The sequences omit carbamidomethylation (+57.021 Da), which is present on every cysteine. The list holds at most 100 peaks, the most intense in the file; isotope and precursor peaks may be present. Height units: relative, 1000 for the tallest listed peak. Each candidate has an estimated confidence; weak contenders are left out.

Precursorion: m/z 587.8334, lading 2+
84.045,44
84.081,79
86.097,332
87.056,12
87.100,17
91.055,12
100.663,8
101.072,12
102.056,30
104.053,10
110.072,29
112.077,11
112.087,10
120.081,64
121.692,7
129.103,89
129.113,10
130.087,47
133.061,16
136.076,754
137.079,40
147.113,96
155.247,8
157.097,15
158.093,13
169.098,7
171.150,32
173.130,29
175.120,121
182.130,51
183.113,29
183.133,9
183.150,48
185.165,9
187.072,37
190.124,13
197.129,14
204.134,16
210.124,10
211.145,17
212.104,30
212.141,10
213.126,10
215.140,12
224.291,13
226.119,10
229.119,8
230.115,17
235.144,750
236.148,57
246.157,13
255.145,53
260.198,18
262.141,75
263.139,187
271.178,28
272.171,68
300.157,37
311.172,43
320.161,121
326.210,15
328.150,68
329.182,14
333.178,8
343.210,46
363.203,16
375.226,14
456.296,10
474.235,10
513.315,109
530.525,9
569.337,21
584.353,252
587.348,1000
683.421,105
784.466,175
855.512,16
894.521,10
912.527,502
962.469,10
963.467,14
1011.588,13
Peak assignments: immonium Y = 136.08; a2 = 235.14; y10 = 912.53; immonium L/I = 86.10; y6 = 584.35; b2 = 263.14; y8 = 784.47; b3 = 320.16; y1 = 175.12; y5 = 513.32; y7 = 683.42; int. VG-CO = 129.10; y2 = 272.17; a2 M+1 = 236.15; y2-NH3 = 255.15; y3 = 343.21; immonium Y M+1 = 137.08; int. GAT-H2O = 212.10; int. GAT = 230.12; immonium L/I M+1 = 87.10; y9 = 855.51; int. VG = 157.10; int. VGAT = 329.18; y1-NH3 = 158.09; y11 = 1011.59; y4 = 456.30; immonium R = 129.11; y10-H2O = 894.52; immonium R-NH3 = 112.09; b5-H2O = 474.24; int. AP = 169.10
Best match: YVGATVAGLAPR (0.99)
Error: +1.4 ppm; Intensity explained: 64%; Cleavages seen: 11 of 11; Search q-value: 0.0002; Protein's organism: Sordaria macrospora; Measured neutral mass: 1173.652 Da; Residues whose order the peaks leave open: none

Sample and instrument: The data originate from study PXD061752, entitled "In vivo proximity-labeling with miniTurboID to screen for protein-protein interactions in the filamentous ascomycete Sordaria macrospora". Source organism: Sordaria macrospora. Proximity labeling (BioID) with a smaller miniTurboID biotin ligase was tested in the filamentous fungus Sordaria macrospora, using the STRIPAK interactor SCI1 as bait. Strains expressing SCI1-TurboID, SCI1-miniTurboID (complementing a sci1 deletion) or free TurboID (control) were grown in three biological replicates, and biotinylated proteins were enriched and identified by label-free LC-MS. The sample: material: mycelium, biotin affinity-enriched proteins; medium: Biomalt maize medium. Digestion of the proteins employed trypsin. The mass spectrometer was Q Exactive HF. These are deconvoluted peaks, so an ion of higher charge, the precursor included, can appear at its 1+ m/z.